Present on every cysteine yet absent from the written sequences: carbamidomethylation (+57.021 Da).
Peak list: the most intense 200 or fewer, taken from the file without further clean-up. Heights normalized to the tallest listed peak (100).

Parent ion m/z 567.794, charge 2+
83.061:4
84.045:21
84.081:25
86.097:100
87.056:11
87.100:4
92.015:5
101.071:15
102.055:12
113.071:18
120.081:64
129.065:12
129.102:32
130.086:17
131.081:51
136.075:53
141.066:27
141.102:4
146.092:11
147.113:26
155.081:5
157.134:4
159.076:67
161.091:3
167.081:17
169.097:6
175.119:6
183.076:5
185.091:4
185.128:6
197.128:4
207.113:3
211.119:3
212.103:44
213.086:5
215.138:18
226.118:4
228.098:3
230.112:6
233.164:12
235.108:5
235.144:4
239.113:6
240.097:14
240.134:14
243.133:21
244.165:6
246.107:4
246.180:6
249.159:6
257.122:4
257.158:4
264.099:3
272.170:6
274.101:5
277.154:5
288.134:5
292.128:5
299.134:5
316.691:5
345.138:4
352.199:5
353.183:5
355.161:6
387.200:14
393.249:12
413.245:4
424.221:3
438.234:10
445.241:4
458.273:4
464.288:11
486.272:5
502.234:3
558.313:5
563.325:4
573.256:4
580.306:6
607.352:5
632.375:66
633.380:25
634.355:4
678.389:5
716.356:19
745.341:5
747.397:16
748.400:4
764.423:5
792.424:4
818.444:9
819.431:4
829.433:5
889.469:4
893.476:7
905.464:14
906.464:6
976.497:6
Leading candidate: ASASADPAAFVK
Certainty: 0.99
Formula: C50H79N13O17; Matched intensity: 50%; Backbone bonds with an ion: 9 of 11; From protein: Glutaredoxin domain-containing protein (PANT1444_LOCUS20088, A0A7S0I3C5); Taxon: Phaeocystis antarctica; Peptide ends: one end was not made by the enzyme
Explained peaks: y1+ = 147.113; y2+ = 246.180; y3+ = 393.249; y4+ = 464.288; y6+ = 632.375; y6++ = 316.691; y7+ = 747.397; y8+ = 818.444; y9+ = 905.464; y10+ = 976.497; b2+ = 159.076; b3+ = 230.112; y1-H2O+ = 129.102; y1-NH3+ = 130.086; b2-H2O+ = 141.066; b3-H2O+ = 212.103; b4-H2O+ = 299.134; a2+ = 131.081; internal SAS-H2O = 228.098; internal PAA = 240.134; internal SAS = 246.107; internal SAD = 274.101; internal ASAD = 345.138; internal ADPA = 355.161; internal PAAF = 387.200; internal PAAFV = 486.272; immonium K-NH3 = 84.081; immonium F = 120.081; y6+ 13C = 633.380; y7+ 13C = 748.400; y9+ 13C = 906.464

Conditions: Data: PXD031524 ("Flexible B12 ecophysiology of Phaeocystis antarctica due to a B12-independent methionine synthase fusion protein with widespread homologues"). Derived from Phaeocystis antarctica. The sample was digested using trypsin. These spectra were measured on Q Exactive.